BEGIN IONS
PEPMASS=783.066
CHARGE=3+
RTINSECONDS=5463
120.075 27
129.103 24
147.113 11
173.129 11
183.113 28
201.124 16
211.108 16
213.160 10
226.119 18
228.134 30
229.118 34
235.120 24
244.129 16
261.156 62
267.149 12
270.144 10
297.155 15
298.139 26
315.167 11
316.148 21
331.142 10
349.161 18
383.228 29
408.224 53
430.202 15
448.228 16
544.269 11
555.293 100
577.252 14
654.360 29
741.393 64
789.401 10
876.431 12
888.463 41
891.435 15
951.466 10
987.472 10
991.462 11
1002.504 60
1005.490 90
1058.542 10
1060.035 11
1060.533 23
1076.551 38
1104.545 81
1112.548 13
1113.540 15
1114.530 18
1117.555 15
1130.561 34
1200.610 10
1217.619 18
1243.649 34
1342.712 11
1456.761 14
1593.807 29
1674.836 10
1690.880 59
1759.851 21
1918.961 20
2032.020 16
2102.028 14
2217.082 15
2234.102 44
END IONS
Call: LNSLN[+0.9840]NPHNVLQNFSVFFNK
Confidence: 50%
Not ruled out: LNSLNN[+0.9840]PHNVLQNFSVFFNK [40%]
Too few site-determining ions to place the modification firmly.
Protein match: Merozoite surface protein 1 (MSP1, Q8I0U8) | Location: 1096-1115 | Organism: Plasmodium falciparum | Neutral mass: 2346.176 Da
Assigned peaks, taking the likeliest candidate:
  147.11 y1
  261.16 y2
  408.22 y3
  555.29 y4
  654.36 y5
  741.39 y6
  888.46 y7
  1002.50 y8
  1130.56 y9
  1243.65 y10
  1342.71 y11
  1456.76 y12
  1593.81 y13
  1690.88 y14
  1060.53 y18++
  2234.10 y19
  1117.56 y19++
  228.13 b2
  315.17 b3
  891.44 b8
  1104.55 b10
  1217.62 b11
  129.10 y1-H2O
  244.13 y2-NH3
  1112.55 y9-H2O
  1113.54 y9-NH3
  951.47 y16-H2O++
  2217.08 y19-NH3
  211.11 b2-NH3
  297.16 b3-H2O
  298.14 b3-NH3
  987.47 b9-H2O
  1200.61 b11-NH3
  1076.55 a10
  173.13 SL-CO internal
  183.11 SL-H2O internal
  201.12 SL internal
  213.16 VL internal
  229.12 LN[+0.9840] internal
  235.12 PH internal
  316.15 SLN[+0.9840] internal
  349.16 NPH internal
  448.23 PHNV internal

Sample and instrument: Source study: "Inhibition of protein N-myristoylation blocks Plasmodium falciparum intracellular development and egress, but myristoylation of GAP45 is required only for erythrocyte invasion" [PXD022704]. The sample comes from Plasmodium falciparum 3D7. Sample conditions: strain: 3D7; material: schizont-stage parasites (saponin-lysed infected erythrocytes); treatment: vehicle (DMSO); time: 11 hours labelling, 34 to 45 hours post-invasion; medium: RPMI 1640 with Albumax II; extract: YnMyr-labelled proteins, neutravidin enriched. Protein cleavage by trypsin. The peptides were measured on Q Exactive.